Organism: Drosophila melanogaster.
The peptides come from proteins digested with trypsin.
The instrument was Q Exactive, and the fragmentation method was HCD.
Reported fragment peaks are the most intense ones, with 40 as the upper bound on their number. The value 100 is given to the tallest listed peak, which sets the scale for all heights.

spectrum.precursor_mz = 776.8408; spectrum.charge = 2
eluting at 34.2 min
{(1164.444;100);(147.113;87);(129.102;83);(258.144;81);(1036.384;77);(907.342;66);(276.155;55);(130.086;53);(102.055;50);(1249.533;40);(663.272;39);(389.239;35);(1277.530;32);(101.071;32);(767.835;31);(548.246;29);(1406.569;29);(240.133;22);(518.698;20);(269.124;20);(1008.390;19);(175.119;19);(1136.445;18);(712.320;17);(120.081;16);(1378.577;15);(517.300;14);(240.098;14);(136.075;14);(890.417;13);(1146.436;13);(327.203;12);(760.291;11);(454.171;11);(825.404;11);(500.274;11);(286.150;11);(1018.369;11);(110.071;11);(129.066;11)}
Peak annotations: 101.071 -> Imm-Q; 102.055 -> a1; 120.081 -> Imm-F; 129.102 -> y1-H2O; 130.086 -> y1-NH3; 147.113 -> y1; 258.144 -> y2-H2O; 269.124 -> b2-NH3; 276.155 -> y2; 286.150 -> b2; 389.239 -> y3; 454.171 -> b7++; 500.274 -> y4-NH3; 517.300 -> y4; 518.698 -> b8++; 548.246 -> b4; 663.272 -> b5; 712.320 -> y11++; 760.291 -> b6-H2O; 767.835 -> p-H2O++; 890.417 -> y7; 907.342 -> b7; 1008.390 -> a8; 1018.369 -> b8-H2O; 1036.384 -> b8; 1136.445 -> a9; 1146.436 -> b9-H2O; 1164.444 -> b9; 1249.533 -> a10; 1277.530 -> b10; 1378.577 -> a11; 1406.569 -> b11
Assignment: ERFDDDEEQLEK - very high, 99%
PTMs: none; Calculated monoisotopic mass: 1551.6689 Da; Precursor error: -1.2 ppm; Intensity explained: 91%; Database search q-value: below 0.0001; From protein: ATP-binding cassette sub-family F member 1 (Dmel\CG1703, Q9VYW4); Location: 10-21; Species: Drosophila melanogaster; Observed mass: 1551.667 Da; Order not shown by the fragments: F3-D4, D6-E7